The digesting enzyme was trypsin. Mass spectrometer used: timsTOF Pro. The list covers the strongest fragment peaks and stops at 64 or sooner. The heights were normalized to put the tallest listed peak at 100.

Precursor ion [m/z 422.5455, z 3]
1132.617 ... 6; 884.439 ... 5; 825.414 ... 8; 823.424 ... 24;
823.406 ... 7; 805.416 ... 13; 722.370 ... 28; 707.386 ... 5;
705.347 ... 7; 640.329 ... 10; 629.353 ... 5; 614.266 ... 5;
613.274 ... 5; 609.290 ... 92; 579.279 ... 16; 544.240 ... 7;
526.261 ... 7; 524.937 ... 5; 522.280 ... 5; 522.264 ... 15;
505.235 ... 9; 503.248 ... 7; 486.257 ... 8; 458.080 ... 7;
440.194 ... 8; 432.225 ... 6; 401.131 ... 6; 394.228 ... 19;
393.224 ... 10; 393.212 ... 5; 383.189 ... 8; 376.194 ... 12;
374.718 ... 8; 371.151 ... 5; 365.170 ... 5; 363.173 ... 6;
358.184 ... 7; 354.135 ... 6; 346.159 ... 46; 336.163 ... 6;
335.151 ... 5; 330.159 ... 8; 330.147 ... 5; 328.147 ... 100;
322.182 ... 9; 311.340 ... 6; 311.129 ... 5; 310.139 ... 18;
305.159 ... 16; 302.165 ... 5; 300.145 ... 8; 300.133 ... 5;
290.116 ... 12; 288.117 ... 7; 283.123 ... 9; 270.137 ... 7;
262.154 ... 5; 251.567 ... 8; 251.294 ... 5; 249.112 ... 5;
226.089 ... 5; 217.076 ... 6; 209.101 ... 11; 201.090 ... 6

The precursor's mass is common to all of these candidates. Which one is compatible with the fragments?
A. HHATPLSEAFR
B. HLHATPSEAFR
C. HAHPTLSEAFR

The peptide is HAHPTLSEAFR (C). Count the b and y ions that match: 7 for A, 5 for B and 9 for C.

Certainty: 99%
Annotation: y2 322.18; y3 393.22; y4 522.26; y5 609.29; y5++ 305.16; y6 722.37; y7 823.42; b2 209.10; b3 346.16; y3-NH3 376.19; y4-NH3 505.24; y6-NH3 705.35; y7-H2O 805.42; b3-H2O 328.15; b5-H2O 526.26; int SEA 288.12; int TLS 302.17; int HPT 336.16